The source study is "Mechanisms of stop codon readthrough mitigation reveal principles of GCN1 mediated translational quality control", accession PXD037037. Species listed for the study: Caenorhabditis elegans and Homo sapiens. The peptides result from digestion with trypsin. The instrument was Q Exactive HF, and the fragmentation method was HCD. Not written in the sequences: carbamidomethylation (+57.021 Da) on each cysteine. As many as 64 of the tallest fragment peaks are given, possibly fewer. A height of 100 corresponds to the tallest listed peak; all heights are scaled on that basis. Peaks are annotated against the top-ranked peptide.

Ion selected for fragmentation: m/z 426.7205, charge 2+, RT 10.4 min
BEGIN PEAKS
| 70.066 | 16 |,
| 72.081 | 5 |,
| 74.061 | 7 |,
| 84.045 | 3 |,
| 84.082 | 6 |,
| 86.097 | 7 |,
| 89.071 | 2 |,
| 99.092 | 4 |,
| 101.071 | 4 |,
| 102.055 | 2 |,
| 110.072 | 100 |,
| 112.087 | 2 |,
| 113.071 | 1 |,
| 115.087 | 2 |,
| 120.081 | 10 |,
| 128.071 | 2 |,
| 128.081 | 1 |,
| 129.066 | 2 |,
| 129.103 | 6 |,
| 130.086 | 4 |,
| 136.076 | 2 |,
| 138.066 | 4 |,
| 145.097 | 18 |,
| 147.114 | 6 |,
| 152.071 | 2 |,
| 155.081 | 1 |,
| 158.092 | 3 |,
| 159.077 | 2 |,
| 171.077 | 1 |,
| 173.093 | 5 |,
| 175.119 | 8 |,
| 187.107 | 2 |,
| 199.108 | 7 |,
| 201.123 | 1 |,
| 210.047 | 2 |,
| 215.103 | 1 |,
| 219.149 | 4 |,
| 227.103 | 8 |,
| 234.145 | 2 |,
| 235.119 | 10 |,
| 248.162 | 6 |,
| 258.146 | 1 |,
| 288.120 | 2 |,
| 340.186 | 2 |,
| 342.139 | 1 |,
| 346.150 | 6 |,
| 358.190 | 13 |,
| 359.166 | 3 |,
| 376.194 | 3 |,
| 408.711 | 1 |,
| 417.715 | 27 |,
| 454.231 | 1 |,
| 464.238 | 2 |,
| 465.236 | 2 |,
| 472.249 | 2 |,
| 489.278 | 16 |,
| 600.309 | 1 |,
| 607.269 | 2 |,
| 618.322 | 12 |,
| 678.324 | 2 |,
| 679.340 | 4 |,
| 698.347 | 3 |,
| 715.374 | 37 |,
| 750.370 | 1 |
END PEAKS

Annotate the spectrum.
| m/z | ion |
|---|---|
| 110.07 | imm H |
| 715.37 | y6 |
| 417.72 | precursor-H2O^2+ |
| 489.28 | y4 |
| 70.07 | imm P |
| 358.19 | y6^2+ |
| 618.32 | y5 |
| 235.12 | b2 |
| 175.12 | y1 |
| 227.10 | int. PE |
| 86.10 | imm L/I |
| 199.11 | int. PE-CO |
| 346.15 | b3-H2O |
| 376.19 | y3 |
| 84.05 | imm E-H2O |
| 158.09 | y1-NH3 |
| 698.35 | y6-NH3 |
| 359.17 | y3-NH3 |
| 112.09 | imm R-NH3 |
| 340.19 | int. PEI |
| 102.06 | imm E |
| 678.32 | b6 |
| 472.25 | y4-NH3 |
| 454.23 | int. PEIN |
| 600.31 | y5-H2O |

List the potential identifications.
HPEINSR
Est. probability: 0.98

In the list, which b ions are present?
b2 and b6.

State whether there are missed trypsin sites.
None present.